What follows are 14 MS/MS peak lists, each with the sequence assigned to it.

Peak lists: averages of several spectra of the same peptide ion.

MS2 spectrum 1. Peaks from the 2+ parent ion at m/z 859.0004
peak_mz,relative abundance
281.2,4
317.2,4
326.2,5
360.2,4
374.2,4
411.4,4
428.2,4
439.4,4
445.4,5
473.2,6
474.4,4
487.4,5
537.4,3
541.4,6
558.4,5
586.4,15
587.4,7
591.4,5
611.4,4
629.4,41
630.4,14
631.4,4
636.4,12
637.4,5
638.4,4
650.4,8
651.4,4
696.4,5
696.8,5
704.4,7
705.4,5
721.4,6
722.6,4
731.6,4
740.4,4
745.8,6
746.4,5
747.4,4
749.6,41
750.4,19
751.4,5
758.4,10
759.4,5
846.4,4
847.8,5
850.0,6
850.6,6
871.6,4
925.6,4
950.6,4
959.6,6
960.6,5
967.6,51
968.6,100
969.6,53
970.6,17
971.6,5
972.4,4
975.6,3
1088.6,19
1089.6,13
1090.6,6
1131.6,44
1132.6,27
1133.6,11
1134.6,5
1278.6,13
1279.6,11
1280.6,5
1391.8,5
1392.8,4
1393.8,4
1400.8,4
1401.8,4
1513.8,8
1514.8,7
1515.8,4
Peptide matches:
1. ILVLFYPLEPSQIGK	99%
Calculated mass: 1715.9862 Da | Share of listed intensity explained: 68% | Backbone bonds with an ion: 10 of 14
Peak labels:
  317.2 y3
  445.4 y4
  629.4 y6
  758.4 y7
  871.6 y8
  968.6 y9
  1131.6 y10
  1278.6 y11
  1391.8 y12
  696.4 y12^2
  326.2 b3
  439.4 b4
  586.4 b5
  749.6 b6
  846.4 b7
  959.6 b8
  1088.6 b9
  1400.8 b12
  1513.8 b13
  611.4 y6-18
  740.4 y7-18
  950.6 y9-18
  411.4 a4
  558.4 a5
  721.4 a6
  850.0 prec-18^2
  587.4 b5+i
  630.4 y6+i
  750.4 b6+i
  759.4 y7+i
  960.6 b8+i
  969.6 y9+i
  1089.6 b9+i
  1132.6 y10+i
  1279.6 y11+i
  1392.8 y12+i
  1401.8 b12+i
  1514.8 b13+i

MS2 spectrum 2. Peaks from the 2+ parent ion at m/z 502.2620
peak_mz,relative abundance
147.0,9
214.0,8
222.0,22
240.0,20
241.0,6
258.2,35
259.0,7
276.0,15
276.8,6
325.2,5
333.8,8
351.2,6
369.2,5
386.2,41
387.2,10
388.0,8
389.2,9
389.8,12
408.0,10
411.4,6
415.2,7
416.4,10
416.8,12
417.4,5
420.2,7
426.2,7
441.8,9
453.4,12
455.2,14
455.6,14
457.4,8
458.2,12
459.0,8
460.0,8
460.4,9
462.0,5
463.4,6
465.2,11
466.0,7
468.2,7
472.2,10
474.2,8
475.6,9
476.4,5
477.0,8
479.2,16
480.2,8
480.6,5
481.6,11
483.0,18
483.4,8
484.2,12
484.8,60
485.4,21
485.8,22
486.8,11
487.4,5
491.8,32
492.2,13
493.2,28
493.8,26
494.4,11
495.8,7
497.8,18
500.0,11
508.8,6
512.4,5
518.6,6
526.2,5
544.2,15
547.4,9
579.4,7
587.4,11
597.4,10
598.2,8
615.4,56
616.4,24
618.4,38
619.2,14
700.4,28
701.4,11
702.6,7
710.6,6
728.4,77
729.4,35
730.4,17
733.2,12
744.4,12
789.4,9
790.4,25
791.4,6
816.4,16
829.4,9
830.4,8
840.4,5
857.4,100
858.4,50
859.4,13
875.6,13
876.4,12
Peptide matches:
1. GRGDASAIEK	99%
Calculated mass: 1002.5094 Da | Share of listed intensity explained: 40% | Backbone bonds with an ion: 7 of 9
Peak labels:
  147.0 y1
  389.2 y3
  460.4 y4
  547.4 y5
  618.4 y6
  790.4 y8
  214.0 b2
  386.2 b4
  544.2 b6
  615.4 b7
  728.4 b8
  857.4 b9
  258.2 y2-18
  369.2 b4-17
  526.2 b6-18
  840.4 b9-17
  493.2 prec-18^2
  387.2 b4+i
  616.4 b7+i
  729.4 b8+i
  791.4 y8+i
  858.4 b9+i

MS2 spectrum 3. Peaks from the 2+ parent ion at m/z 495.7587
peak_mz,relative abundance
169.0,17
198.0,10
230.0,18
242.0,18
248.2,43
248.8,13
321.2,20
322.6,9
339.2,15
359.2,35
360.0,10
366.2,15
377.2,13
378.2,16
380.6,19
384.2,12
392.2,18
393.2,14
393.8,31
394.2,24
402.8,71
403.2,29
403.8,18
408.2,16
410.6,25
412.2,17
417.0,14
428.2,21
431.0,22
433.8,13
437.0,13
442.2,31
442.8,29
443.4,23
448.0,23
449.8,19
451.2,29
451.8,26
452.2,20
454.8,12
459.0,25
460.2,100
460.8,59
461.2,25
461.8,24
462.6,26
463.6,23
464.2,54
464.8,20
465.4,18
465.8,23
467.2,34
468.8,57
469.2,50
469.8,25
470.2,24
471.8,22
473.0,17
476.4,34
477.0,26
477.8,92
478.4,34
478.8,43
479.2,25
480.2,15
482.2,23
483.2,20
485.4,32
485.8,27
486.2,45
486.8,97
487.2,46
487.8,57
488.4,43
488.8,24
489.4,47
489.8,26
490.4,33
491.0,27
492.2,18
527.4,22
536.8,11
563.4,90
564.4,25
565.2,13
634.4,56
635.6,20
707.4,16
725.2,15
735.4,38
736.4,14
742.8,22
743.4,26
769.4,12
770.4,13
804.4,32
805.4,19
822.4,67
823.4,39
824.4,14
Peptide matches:
1. APSTAVSETK	99%
Calculated mass: 989.5029 Da | Share of listed intensity explained: 26% | Backbone bonds with an ion: 8 of 9
Peak labels:
  248.2 y2
  377.2 y3
  464.2 y4
  563.4 y5
  634.4 y6
  735.4 y7
  822.4 y8
  460.2 y9^2
  428.2 b5
  527.4 b6
  743.4 b8
  339.2 b4-18
  486.8 prec-18^2
  564.4 y5+i
  635.6 y6+i
  736.4 y7+i
  823.4 y8+i

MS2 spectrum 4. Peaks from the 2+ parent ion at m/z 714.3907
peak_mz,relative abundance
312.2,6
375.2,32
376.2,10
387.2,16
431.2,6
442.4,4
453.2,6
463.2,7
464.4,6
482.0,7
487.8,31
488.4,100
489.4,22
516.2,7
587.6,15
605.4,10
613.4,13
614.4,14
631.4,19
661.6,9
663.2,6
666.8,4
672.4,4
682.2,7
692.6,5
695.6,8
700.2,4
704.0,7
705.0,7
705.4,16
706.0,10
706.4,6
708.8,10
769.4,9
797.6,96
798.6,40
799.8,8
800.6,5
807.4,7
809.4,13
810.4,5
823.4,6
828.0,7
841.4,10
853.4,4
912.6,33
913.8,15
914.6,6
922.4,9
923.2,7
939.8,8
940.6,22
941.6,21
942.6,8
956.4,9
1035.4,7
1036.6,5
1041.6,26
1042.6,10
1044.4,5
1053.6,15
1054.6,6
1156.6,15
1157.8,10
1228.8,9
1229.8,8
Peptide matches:
1. LSADEDPLVLSLR	99%
Calculated mass: 1426.7668 Da | Share of listed intensity explained: 61% | Backbone bonds with an ion: 8 of 12
Peak labels:
  375.2 y3
  488.4 y4
  587.6 y5
  797.6 y7
  912.6 y8
  1041.6 y9
  1156.6 y10
  614.4 y11^2
  387.2 b4
  516.2 b5
  631.4 b6
  841.4 b8
  940.6 b9
  1053.6 b10
  605.4 y11-18^2
  823.4 b8-18
  922.4 b9-18
  705.4 prec-18^2
  376.2 y3+i
  489.4 y4+i
  798.6 y7+i
  1042.6 y9+i
  1054.6 b10+i

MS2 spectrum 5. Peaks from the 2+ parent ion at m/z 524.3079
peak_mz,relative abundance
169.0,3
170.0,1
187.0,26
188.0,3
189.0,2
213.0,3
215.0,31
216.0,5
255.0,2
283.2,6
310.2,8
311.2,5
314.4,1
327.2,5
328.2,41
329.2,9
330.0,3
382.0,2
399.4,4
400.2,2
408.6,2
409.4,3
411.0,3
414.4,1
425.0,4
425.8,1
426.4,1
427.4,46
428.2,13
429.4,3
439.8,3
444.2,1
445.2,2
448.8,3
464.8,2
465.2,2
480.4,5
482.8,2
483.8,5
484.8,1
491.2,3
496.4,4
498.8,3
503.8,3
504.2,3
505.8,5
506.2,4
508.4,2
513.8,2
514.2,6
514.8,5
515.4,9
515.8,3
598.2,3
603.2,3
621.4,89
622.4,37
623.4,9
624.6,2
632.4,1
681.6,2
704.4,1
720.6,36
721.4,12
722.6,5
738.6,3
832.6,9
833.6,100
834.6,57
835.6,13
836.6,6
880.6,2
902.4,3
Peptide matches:
1. DVLVPTIYK	95%
Calculated mass: 1046.6012 Da | Share of listed intensity explained: 71% | Backbone bonds with an ion: 4 of 8
Peak labels:
  621.4 y5
  720.6 y6
  833.6 y7
  215.0 b2
  328.2 b3
  427.4 b4
  738.6 b7
  409.4 b4-18
  187.0 a2
  515.4 prec-18^2
  428.2 b4+i
  622.4 y5+i
  721.4 y6+i
  834.6 y7+i

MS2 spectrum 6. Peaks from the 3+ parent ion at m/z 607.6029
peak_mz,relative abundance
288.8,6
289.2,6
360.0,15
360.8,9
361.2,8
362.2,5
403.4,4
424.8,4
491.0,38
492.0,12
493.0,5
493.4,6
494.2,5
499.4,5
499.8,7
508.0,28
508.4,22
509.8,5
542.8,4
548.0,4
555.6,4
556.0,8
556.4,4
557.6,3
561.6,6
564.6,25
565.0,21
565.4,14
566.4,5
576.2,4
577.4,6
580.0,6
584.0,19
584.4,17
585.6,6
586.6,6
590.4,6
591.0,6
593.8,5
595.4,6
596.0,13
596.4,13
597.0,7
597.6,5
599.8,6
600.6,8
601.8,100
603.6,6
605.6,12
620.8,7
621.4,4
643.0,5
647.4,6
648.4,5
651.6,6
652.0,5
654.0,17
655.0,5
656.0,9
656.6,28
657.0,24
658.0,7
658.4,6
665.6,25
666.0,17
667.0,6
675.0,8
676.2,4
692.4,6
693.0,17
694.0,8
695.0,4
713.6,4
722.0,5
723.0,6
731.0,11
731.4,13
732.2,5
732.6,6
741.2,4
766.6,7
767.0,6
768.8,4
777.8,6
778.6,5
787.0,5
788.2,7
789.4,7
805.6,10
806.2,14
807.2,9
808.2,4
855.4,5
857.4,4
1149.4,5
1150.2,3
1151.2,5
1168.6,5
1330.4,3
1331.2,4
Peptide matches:
1. FTESDIIC(cam)NSYMANR	99%
Calculated mass: 1819.7869 Da | Share of listed intensity explained: 42% | Backbone bonds with an ion: 8 of 14
Peak labels:
  360.0 y3
  491.0 y4
  654.0 y5
  741.2 y6
  508.0 y8^2
  564.6 y9^2
  580.0 b5
  693.0 b6
  806.2 b7
  584.0 b10^2
  1330.4 b11
  665.6 b11^2
  731.4 b12^2
  766.6 b13^2
  788.2 b7-18
  656.6 b11-18^2
  601.8 prec-18^3
  492.0 y4+i
  655.0 y5+i
  694.0 b6+i
  807.2 b7+i

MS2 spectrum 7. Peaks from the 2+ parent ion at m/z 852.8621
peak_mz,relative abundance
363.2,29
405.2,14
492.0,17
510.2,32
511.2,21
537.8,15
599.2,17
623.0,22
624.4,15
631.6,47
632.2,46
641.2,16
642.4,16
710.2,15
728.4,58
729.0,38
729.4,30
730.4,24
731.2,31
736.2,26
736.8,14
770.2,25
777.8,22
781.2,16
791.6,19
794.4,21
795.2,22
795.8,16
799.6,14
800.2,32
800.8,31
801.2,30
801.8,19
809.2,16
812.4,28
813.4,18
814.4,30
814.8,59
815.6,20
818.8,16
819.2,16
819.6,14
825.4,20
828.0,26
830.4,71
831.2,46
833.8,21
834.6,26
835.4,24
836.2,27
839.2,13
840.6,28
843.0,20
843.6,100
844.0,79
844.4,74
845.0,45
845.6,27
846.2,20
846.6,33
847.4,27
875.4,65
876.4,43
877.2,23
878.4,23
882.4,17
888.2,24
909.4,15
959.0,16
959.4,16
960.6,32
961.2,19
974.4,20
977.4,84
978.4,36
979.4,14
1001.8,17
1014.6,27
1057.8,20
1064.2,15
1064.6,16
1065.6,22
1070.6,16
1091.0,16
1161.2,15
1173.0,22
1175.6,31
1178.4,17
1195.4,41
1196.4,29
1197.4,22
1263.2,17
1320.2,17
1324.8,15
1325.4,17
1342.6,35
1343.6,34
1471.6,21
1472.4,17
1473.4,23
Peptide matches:
1. AAGGEGSSNVFSMFEQS	99%
Calculated mass: 1703.7097 Da | Share of listed intensity explained: 32% | Backbone bonds with an ion: 8 of 16
Peak labels:
  363.2 y3
  510.2 y4
  641.2 y5
  728.4 y6
  875.4 y7
  974.4 y8
  1175.6 y10
  731.2 b9
  830.4 b10
  977.4 b11
  1064.6 b12
  1195.4 b13
  1342.6 b14
  1471.6 b15
  599.2 b8-18
  812.4 b10-18
  959.4 b11-18
  843.6 prec-18^2
  876.4 y7+i
  978.4 b11+i
  1196.4 b13+i
  1343.6 b14+i
  1472.4 b15+i

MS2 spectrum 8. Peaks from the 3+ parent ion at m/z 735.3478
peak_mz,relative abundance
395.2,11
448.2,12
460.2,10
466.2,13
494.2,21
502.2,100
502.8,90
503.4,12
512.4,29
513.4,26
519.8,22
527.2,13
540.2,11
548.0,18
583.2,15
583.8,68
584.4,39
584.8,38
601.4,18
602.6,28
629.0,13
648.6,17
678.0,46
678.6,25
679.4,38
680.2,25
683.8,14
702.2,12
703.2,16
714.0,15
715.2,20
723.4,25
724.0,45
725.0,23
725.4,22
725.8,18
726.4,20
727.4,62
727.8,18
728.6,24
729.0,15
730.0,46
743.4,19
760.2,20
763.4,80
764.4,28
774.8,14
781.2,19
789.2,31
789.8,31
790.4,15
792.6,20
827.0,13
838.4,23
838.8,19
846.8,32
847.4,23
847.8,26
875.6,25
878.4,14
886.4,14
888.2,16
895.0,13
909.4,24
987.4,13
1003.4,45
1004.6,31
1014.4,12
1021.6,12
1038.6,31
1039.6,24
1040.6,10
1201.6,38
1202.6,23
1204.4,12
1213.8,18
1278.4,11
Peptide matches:
1. ELGLVDPNAEYPNIC(cam)AGTDR	99%
Calculated mass: 2203.0215 Da | Share of listed intensity explained: 38% | Backbone bonds with an ion: 9 of 19
Peak labels:
  448.2 y4
  679.4 y6
  792.6 y7
  1003.4 y9
  583.8 y10^2
  648.6 y11^2
  683.8 y12^2
  789.2 y14^2
  846.8 y15^2
  512.4 b5
  838.4 b8
  909.4 b9
  1038.6 b10
  519.8 b10^2
  1201.6 b11
  601.4 b11^2
  763.4 b14^2
  395.2 b4-18
  502.2 y9^2 or y5-17
  1004.6 y9+i
  1039.6 b10+i
  1202.6 b11+i

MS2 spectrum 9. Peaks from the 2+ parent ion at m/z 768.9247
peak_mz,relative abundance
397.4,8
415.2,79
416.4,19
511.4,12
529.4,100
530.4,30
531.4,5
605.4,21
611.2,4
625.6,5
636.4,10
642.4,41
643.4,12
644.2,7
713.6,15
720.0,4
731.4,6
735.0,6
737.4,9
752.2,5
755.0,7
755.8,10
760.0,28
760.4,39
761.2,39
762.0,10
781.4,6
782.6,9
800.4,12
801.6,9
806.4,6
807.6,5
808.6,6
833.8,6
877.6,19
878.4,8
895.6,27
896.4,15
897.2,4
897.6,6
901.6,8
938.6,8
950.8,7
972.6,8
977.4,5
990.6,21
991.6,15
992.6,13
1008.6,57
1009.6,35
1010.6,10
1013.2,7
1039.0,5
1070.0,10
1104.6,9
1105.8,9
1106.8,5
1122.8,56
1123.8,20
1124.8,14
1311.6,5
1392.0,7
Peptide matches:
1. IIYVFTSALNPGNK	90%
Calculated mass: 1535.8348 Da | Share of listed intensity explained: 68% | Backbone bonds with an ion: 6 of 13
Peak labels:
  415.2 y4
  529.4 y5
  642.4 y6
  713.6 y7
  800.4 y8
  901.6 y9
  636.4 b5
  737.4 b6
  895.6 b8
  1008.6 b9
  1122.8 b10
  397.4 y4-18
  511.4 y5-18
  806.4 b7-18
  877.6 b8-18
  990.6 b9-18
  1104.6 b10-18
  760.4 prec-18^2
  416.4 y4+i
  530.4 y5+i
  643.4 y6+i
  878.4 b8-18+i
  896.4 b8+i
  991.6 b9-18+i
  1009.6 b9+i
  1123.8 b10+i

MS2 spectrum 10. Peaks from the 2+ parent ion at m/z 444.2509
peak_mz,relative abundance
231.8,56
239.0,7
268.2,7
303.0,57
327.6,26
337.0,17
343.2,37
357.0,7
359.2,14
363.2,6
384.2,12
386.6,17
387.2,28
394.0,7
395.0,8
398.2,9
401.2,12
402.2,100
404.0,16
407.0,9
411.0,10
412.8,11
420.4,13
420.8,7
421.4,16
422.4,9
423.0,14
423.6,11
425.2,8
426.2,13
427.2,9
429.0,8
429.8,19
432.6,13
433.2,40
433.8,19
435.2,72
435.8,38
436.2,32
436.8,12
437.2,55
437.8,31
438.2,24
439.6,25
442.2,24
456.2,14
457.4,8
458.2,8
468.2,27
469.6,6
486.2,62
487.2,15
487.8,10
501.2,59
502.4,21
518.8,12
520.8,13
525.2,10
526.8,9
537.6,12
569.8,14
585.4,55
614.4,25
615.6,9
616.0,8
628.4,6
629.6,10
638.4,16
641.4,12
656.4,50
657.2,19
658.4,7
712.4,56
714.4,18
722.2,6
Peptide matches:
1. GSEIVVAGR	99%
Calculated mass: 886.4872 Da | Share of listed intensity explained: 39% | Backbone bonds with an ion: 5 of 8
Peak labels:
  303.0 y3
  402.2 y4
  501.2 y5
  614.4 y6
  387.2 b4
  486.2 b5
  585.4 b6
  656.4 b7
  363.2 y7-18^2
  468.2 b5-18
  638.4 b7-18
  628.4 a7
  435.2 prec-18^2
  487.2 b5+i
  502.4 y5+i
  615.6 y6+i

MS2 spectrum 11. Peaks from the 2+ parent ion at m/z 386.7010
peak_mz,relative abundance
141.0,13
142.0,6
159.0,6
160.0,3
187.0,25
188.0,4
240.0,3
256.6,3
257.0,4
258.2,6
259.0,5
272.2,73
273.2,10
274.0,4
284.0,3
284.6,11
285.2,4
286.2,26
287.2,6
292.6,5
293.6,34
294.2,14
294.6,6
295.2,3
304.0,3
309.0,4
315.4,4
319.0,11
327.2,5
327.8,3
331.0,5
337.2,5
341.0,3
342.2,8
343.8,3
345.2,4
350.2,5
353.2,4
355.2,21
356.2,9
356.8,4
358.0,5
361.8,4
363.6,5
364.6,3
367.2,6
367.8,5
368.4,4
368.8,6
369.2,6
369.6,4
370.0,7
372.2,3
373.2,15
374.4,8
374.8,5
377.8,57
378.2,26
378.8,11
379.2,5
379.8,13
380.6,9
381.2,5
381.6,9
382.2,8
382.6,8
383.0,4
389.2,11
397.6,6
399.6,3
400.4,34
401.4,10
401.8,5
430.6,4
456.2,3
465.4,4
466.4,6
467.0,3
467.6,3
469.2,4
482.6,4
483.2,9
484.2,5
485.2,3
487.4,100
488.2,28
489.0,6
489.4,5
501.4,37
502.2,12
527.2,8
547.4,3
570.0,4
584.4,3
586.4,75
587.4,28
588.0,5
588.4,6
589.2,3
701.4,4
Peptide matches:
1. ADVSQPR	98%
Calculated mass: 771.3875 Da | Share of listed intensity explained: 57% | Backbone bonds with an ion: 5 of 6
Peak labels:
  272.2 y2
  400.4 y3
  487.4 y4
  586.4 y5
  293.6 y5^2
  701.4 y6
  187.0 b2
  286.2 b3
  373.2 b4
  501.4 b5
  382.2 y3-18
  355.2 b4-18
  483.2 b5-18
  258.2 a3
  377.8 prec-18^2
  401.4 y3+i
  488.2 y4+i
  502.2 b5+i
  587.4 y5+i

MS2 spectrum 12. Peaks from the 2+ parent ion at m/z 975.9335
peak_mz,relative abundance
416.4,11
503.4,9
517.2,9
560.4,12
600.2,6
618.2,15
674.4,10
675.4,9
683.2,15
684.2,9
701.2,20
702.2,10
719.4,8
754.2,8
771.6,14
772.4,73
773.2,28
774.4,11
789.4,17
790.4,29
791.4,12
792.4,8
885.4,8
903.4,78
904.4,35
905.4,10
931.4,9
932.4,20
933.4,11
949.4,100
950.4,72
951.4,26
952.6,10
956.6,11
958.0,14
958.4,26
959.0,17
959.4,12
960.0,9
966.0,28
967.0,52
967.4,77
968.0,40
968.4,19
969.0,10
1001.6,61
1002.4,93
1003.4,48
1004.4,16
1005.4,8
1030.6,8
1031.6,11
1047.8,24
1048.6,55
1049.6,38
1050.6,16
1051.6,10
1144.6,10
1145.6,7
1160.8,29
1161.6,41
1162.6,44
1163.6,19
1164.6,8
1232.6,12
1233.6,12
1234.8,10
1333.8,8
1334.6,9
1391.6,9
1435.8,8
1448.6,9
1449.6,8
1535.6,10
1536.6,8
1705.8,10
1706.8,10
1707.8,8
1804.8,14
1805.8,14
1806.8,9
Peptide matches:
1. (ac)-DDDETTALVC(cam)DNGSGLVK	99%
Calculated mass: 1949.8524 Da | Share of listed intensity explained: 64% | Backbone bonds with an ion: 13 of 17
Peak labels:
  416.4 y4
  503.4 y5
  560.4 y6
  674.4 y7
  789.4 y8
  949.4 y9
  1048.6 y10
  1161.6 y11
  1232.6 y12
  1333.8 y13
  517.2 b4
  618.2 b5
  719.4 b6
  790.4 b7
  903.4 b8
  1002.4 b9
  1162.6 b10
  1391.6 b12
  1448.6 b13
  1535.6 b14
  1705.8 b16
  1804.8 b17
  931.4 y9-18
  932.4 y9-17
  1030.6 y10-18
  1031.6 y10-17
  600.2 b5-18
  701.2 b6-18
  885.4 b8-18
  772.4 b7-18 or y8-17
  1144.6 y11-17 or b10-18
  967.4 prec-18^2
  702.2 b6-18+i
  791.4 b7+i
  904.4 b8+i
  933.4 y9-17+i
  950.4 y9+i
  1003.4 b9+i
  1049.6 y10+i
  1163.6 b10+i
  1449.6 b13+i
  1536.6 b14+i
  1706.8 b16+i
  1805.8 b17+i

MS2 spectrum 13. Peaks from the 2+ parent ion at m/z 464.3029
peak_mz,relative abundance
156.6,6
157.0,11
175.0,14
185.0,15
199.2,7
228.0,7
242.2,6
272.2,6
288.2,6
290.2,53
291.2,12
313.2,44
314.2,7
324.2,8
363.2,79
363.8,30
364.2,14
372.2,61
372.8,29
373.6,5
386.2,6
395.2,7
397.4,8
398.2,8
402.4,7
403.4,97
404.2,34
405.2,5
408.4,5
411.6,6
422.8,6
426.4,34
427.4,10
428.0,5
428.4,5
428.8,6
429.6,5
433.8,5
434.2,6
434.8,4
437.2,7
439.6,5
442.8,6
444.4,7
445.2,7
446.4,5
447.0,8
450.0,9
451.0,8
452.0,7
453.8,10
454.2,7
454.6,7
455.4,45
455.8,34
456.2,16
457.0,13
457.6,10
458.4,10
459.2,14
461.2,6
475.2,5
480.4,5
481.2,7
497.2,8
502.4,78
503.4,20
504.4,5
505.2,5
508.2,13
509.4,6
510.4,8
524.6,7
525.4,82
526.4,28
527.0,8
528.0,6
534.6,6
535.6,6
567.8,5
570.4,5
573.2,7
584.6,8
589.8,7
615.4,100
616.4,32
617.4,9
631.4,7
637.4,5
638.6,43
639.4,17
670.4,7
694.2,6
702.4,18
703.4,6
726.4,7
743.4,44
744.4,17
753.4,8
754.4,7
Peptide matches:
1. ALKVLLDR	85%
2. ALKLVLDR	10%
The order of two neighbouring residues is in doubt.
Calculated mass: 926.5913 Da | Share of listed intensity explained: 47% | Backbone bonds with an ion: 5 of 7
Peak labels (best match):
  175.0 y1
  290.2 y2
  403.4 y3
  615.4 y5
  743.4 y6
  372.2 y6^2
  185.0 b2
  313.2 b3
  525.4 b5
  638.6 b6
  753.4 b7
  157.0 a2 or y1-18
  455.4 prec-18^2
  404.2 y3+i
  526.4 b5+i
  616.4 y5+i
  639.4 b6+i
  744.4 y6+i

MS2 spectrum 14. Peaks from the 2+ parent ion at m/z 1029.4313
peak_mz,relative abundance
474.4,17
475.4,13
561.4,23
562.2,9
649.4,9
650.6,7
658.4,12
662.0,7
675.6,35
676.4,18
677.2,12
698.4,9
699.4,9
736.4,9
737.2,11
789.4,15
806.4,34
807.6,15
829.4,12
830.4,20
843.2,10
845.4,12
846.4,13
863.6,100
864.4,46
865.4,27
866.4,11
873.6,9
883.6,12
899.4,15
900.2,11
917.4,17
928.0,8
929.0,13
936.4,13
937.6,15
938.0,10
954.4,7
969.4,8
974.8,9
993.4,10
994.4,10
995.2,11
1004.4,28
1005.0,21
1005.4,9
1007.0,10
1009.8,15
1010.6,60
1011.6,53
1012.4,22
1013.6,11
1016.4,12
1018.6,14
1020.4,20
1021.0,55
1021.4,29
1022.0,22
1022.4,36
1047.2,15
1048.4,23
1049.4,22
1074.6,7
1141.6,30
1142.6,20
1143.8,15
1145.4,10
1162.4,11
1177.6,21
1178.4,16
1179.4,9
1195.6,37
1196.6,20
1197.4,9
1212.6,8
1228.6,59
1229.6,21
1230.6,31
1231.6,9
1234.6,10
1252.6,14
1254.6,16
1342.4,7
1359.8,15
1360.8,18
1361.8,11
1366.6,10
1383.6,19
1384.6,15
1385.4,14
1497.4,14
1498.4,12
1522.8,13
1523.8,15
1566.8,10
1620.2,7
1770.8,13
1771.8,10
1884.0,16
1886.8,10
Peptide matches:
1. GEYADYMSMFGMNSWIR	99%
Calculated mass: 2056.8481 Da | Share of listed intensity explained: 46% | Backbone bonds with an ion: 12 of 16
Peak labels:
  474.4 y3
  561.4 y4
  675.6 y5
  806.4 y6
  863.6 y7
  1010.6 y8
  1141.6 y9
  1228.6 y10
  1359.8 y11
  1522.8 y12
  830.4 b7
  917.4 b8
  1048.4 b9
  1195.6 b10
  1252.6 b11
  1383.6 b12
  1770.8 b15
  1884.0 b16
  658.4 y5-17
  789.4 y6-17
  899.4 b8-18
  1177.6 b10-18
  1234.6 b11-18
  676.4 y5+i
  807.6 y6+i
  864.4 y7+i
  1142.6 y9+i
  1178.4 b10-18+i
  1196.6 b10+i
  1229.6 y10+i
  1384.6 b12+i
  1523.8 y12+i
  1771.8 b15+i

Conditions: Source species: Danio rerio. These are CID spectra. Low-resolution MS/MS; allow 0.5 m/z on fragment masses.